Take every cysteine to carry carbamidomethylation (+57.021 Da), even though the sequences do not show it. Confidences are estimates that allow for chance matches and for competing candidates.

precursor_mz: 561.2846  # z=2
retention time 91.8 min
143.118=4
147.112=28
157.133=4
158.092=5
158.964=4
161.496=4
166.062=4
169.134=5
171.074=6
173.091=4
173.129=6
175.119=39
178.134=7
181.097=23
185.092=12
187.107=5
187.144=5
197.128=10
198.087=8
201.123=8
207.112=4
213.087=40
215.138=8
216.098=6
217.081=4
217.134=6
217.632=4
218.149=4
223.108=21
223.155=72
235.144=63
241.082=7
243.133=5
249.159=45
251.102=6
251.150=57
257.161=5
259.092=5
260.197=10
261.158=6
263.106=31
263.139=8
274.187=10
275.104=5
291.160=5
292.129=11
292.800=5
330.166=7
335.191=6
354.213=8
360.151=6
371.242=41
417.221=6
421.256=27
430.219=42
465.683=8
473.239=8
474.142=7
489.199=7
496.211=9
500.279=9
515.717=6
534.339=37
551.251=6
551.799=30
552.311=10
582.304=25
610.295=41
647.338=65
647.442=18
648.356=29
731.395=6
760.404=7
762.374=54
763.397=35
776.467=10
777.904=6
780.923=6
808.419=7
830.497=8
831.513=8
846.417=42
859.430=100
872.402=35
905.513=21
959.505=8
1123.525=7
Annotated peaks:
158.092 → y1-NH3
175.119 → y1
235.144 → a2
257.161 → y2-NH3
263.139 → b2
274.187 → y2
354.213 → y3-NH3
371.242 → y3
430.219 → y7^2+
473.239 → int FEPV
489.199 → int PDFE
500.279 → y4
762.374 → y6
859.430 → y7
Peptide call: YVPDFEPVR
P(correct): 0.99
Mods: none
Formula: C53H76N12O15
Theoretical neutral mass: 1120.5553 Da
Precursor error: -0.6 ppm
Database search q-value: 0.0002
Protein match: Outer membrane protein assembly factor BamE domain-containing protein (B9G79_16945, A0A1Z3NCD8)
Location: 139-147
Protein's organism: Bdellovibrio bacteriovorus
Measured neutral mass: 1120.555 Da
Order not shown by the fragments: Y1-V2, D4-F5
Probable second peptide in the scan: QSEEIIFVR [z=2] - b2 216.098, y3 421.256, y4 534.339, y6 776.467, y7 905.513

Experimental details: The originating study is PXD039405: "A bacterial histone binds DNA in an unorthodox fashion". Digestion enzyme: trypsin. Precursor fragmentation: HCD.